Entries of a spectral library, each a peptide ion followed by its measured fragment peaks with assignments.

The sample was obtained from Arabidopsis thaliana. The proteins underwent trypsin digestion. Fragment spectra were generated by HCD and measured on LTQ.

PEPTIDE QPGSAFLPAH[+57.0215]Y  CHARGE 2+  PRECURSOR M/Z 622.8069
{120.08, 711} = immonium F|{129.10, 690}|{130.06, 178}|
{130.09, 241}|{136.08, 625} = immonium Y|{141.10, 300}|
{143.12, 560}|{147.11, 474}|{157.13, 194}|
{158.09, 134}|{159.08, 249}|{159.09, 229}|
{159.11, 194}|{167.09, 999}|{169.10, 310}|
{175.12, 552}|{181.10, 149}|{183.15, 195}|
{185.13, 205}|{186.12, 169}|{187.14, 311}|
{193.10, 265}|{197.09, 122}|{197.13, 123}|
{198.09, 163}|{199.18, 154}|{201.12, 146}|
{208.11, 263} = b2-H2O|{209.09, 311} = b2-NH3|{211.14, 151}|
{214.12, 338}|{242.19, 174}|{244.16, 150}|
{262.15, 134}|{283.14, 166} = b3|{329.14, 233}|
{335.13, 531}|{340.19, 182}|{344.15, 150}|
{353.14, 138} = b4-NH3|{355.16, 126}|{376.16, 460} = y2|
{406.17, 326}|{486.29, 737}|{509.26, 168}|
{532.26, 155} = b10 2+|{544.25, 710} = y4|{613.79, 431} = precursor-H2O 2+|
{614.31, 210}|{654.38, 850}|{657.33, 276} = y5|
{683.35, 125} = b7-H2O|{705.39, 630}|{788.38, 142}|
{801.44, 333}|{804.40, 293} = y6|{851.43, 246} = b9-H2O|
{873.44, 243}|{875.43, 163} = y7|{902.47, 142}|
{944.48, 139}|{1002.51, 135}|{1019.48, 211} = y9|
{1030.55, 148}
Estimated confidence: high, 90%

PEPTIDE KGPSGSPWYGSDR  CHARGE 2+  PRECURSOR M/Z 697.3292
{120.08, 148}|{127.09, 94}|{129.10, 999}|
{130.09, 94}|{136.08, 244} = immonium Y|{143.12, 153}|
{147.11, 298}|{158.09, 85} = y1-NH3|{159.08, 119}|
{167.09, 244}|{175.12, 652} = y1|{185.09, 122}|
{186.12, 88} = b2|{197.09, 86}|{200.14, 78}|
{204.13, 95}|{207.11, 136}|{217.08, 119}|
{226.12, 80}|{240.13, 102}|{270.11, 74}|
{288.20, 103}|{300.34, 144}|{312.12, 108}|
{329.14, 110} = PSGS internal|{354.21, 87}|{362.20, 185}|
{368.15, 80}|{427.19, 478}|{434.20, 138} = y4|
{444.22, 75}|{444.28, 177}|{475.28, 121}|
{497.15, 94}|{514.26, 83} = b6|{562.29, 77}|
{587.35, 442}|{588.35, 118}|{597.26, 90} = y5|
{604.77, 230} = y11 2+|{624.27, 94} = y12-H2O 2+|{633.28, 80} = y12 2+|
{667.32, 704}|{674.38, 79}|{675.35, 97}|
{675.84, 80}|{679.31, 795}|{688.32, 155} = precursor-H2O 2+|
{688.82, 207} = precursor-H2O 2+ isotope|{761.41, 91}|{783.33, 75} = y6|
{848.44, 249}|{880.39, 542} = y7|{919.47, 112}|
{967.41, 112} = y8|{1017.47, 75} = b10|{1024.45, 234} = y9|
{1063.53, 122}|{1083.56, 126}|{1111.48, 208} = y10|
{1118.51, 85}|{1119.53, 87}|{1208.51, 138}|
{1265.55, 442} = y12
Estimated confidence: very high, 99%